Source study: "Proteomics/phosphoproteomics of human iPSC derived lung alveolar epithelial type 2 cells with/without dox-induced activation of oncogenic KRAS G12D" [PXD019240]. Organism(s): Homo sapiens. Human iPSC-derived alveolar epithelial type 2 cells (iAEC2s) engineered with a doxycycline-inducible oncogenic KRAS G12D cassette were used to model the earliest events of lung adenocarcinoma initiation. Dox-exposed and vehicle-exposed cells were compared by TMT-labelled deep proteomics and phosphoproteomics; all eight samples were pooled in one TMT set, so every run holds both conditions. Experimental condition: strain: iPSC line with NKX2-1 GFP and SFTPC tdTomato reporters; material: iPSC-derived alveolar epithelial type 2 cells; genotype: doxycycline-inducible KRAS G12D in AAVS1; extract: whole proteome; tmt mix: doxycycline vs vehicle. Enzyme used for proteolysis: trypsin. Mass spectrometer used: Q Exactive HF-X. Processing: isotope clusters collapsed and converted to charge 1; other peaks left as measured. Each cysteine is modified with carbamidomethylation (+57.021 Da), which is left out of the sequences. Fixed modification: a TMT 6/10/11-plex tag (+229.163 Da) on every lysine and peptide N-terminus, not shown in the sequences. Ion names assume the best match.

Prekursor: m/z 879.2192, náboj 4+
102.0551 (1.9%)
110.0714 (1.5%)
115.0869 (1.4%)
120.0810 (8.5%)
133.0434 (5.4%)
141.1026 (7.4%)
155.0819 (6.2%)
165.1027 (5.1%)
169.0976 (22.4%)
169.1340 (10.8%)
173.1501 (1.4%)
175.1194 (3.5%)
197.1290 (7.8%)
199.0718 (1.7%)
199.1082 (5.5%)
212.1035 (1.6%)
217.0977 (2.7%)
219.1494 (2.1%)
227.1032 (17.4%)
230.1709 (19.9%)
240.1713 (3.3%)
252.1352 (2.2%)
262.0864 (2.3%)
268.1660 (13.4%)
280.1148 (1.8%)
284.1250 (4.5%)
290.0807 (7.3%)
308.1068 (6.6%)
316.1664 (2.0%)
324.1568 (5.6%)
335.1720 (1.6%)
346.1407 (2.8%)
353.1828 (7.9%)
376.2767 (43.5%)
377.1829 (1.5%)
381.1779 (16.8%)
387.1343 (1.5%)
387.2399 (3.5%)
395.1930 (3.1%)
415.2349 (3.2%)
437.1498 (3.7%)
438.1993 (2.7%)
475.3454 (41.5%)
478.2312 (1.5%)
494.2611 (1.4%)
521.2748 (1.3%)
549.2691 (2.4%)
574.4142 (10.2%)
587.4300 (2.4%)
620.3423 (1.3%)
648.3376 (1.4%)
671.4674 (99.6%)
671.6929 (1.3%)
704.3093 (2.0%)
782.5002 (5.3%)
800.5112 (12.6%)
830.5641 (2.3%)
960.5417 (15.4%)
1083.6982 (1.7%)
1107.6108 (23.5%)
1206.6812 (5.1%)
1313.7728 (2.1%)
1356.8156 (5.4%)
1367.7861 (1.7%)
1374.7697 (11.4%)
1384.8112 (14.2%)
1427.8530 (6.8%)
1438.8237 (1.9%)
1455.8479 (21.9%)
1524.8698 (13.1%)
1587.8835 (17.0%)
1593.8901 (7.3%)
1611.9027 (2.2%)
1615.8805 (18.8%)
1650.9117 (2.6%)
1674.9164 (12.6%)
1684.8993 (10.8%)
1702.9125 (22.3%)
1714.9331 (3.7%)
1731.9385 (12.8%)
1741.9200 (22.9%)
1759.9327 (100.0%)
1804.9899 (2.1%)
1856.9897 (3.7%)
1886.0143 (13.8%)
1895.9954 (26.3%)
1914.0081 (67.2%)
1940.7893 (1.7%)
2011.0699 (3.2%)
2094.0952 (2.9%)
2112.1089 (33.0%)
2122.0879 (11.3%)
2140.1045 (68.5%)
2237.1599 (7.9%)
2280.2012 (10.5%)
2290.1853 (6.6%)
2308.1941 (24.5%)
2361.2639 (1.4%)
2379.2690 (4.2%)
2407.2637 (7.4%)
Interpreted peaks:
102.0551  imm E
120.0810  imm F
133.0434  imm C(cam)
141.1026  internal PA-CO
155.0819  internal GP
169.0976  internal PA
169.1340  internal PV-CO
197.1290  internal PV
199.1082  internal PE-CO
212.1035  internal PN
227.1032  internal PE
230.1709  whole tag
252.1352  internal PGP
262.0864  internal CE-CO
268.1660  internal PAV
280.1148  internal FC-CO
284.1250  internal GPE
290.0807  internal CE
308.1068  internal FC
324.1568  internal PEP
376.2767  y1
381.1779  internal PGPE
387.1343  internal CEP
395.1930  internal PEPA
415.2349  internal PAVF
437.1498  internal FCE
475.3454  y2
478.2312  internal PGPEP
494.2611  internal PEPAV
549.2691  internal PGPEPA
574.4142  y3
587.4300  b1
671.4674  y4
704.3093  internal PAVFCE
782.5002  y5-H2O
800.5112  y5
830.5641  b3
960.5417  y6
1107.6108  y7
1206.6812  y8
1313.7728  b9
1356.8156  a10
1367.7861  b10-NH3
1374.7697  y10
1384.8112  b10
1427.8530  a11
1438.8237  b11-NH3
1455.8479  b11
1587.8835  a12
1615.8805  b12
1674.9164  a13
1684.8993  b13-H2O
1702.9125  b13
1731.9385  a14
1741.9200  b14-H2O
1759.9327  b14
1856.9897  b15
1886.0143  a16
1895.9954  b16-H2O
1914.0081  b16
2011.0699  b17
2112.1089  a18
2122.0879  b18-H2O
2140.1045  b18
2237.1599  b19
2280.2012  a20
2290.1853  b20-H2O
2308.1941  b20
2379.2690  a21
2407.2637  b21
Matches:
* KSRPNASGGAACSGPGPEPAVFCEPVVK: 99%
Modified residues: only the fixed ones; Calculated monoisotopic mass: 3512.8477 Da; Explained intensity: 92%; Bond coverage: 21 of 27; Source protein: 2',5'-phosphodiesterase 12 (PDE12, Q6L8Q7); Species: Homo sapiens; Neutral mass: 3512.848 Da; Residues whose order the peaks leave open: S2-R3, P4-G9